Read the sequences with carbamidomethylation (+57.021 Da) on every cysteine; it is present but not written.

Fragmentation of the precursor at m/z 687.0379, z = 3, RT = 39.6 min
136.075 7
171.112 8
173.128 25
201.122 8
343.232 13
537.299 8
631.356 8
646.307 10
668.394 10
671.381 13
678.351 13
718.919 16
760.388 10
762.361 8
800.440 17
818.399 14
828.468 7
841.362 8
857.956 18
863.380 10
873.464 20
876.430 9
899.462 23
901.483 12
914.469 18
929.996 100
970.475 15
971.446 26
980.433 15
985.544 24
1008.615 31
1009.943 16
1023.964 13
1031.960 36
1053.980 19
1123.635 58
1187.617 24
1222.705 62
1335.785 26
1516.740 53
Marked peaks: y3 at 343.232, y9 at 1008.615, y10 at 1123.635, y11 at 1222.705, y12 at 1335.785, y12²⁺ at 668.394, y13²⁺ at 718.919, y14²⁺ at 800.440, y15²⁺ at 857.956, y16²⁺ at 901.483, y17²⁺ at 929.996, b2 at 201.122, a2 at 173.128, int LG at 171.112, immonium Y at 136.075
Suggested sequence: SLGSDYTLVDGERLPLPVK
Certainty: 99%
Modified residues: none
Formula: C92H151N23O30
Error: -3.8 ppm
Backbone bonds with an ion: 10 of 18
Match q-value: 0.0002
Protein: Beta'-coat protein (PPAR00522_LOCUS19012, A0A7S0VFA5)
Location: 329-347
Residues whose order the peaks leave open: S1-L2, G11-L16, P17-K19

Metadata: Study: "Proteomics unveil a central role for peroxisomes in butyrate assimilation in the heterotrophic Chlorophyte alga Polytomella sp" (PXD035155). Sampled organism(s): Polytomella sp. SAG 198.80. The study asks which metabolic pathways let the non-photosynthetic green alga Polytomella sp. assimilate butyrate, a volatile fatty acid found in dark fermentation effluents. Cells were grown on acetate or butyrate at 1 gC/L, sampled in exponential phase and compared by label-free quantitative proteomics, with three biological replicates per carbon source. The sample: strain: SAG 198.80; material: cells; medium: HAP medium with acetate (1 gC/L); time: exponential growth phase. Peptides were produced with trypsin as the protease. Instrument = Q Exactive HF.